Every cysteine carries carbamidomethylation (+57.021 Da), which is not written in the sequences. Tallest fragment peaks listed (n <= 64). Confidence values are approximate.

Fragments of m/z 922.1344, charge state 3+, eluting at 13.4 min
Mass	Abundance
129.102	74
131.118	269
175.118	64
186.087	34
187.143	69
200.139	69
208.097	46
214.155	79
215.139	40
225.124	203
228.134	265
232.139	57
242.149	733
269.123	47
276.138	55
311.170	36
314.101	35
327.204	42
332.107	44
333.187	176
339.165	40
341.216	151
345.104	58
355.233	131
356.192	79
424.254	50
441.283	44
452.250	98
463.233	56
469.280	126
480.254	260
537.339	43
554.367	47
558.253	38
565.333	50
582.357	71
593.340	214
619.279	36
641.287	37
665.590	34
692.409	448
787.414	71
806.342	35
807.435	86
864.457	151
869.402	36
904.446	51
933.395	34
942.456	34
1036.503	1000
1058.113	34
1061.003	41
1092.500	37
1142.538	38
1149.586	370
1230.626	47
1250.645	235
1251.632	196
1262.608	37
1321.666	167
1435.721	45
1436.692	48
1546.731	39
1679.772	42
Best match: LQLNIVEM[Oxidation]KDENATLDGGDVLFTGR
Assignment confidence: 99%
Other possibilities: n/a
PTMs: oxidation on M8
Calculated monoisotopic mass: 2763.3749 Da
Matched intensity: 80%
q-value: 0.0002
Measured neutral mass: 2763.381 Da
Fragment annotation:
175.118 → y1
186.087 → int. NA
187.143 → int. TL-CO
200.139 → int. LN-CO
214.155 → a2
215.139 → int. TL
225.124 → b2-NH3
228.134 → int. LN
232.139 → y2
242.149 → b2
276.138 → int. M[Oxidation]K
327.204 → int. NIV
333.187 → y3
341.216 → int. LNI
345.104 → int. DGGD
355.233 → b3
356.192 → int. QLN
441.283 → a4
452.250 → b4-NH3
463.233 → y4-NH3
469.280 → b4
480.254 → y4
554.367 → a5
565.333 → b5-NH3
582.357 → b5
593.340 → y5
692.409 → y6
807.435 → y7
864.457 → y8
904.446 → y17 2+
942.456 → b17-NH3 2+
1036.503 → y10
1149.586 → y11
1250.645 → y12
1321.666 → y13
1435.721 → y14
1546.731 → y15-H2O
1679.772 → y16

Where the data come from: Experimental condition: material: cells. The protease used was trypsin. Spectra were acquired on Orbitrap Fusion Lumos.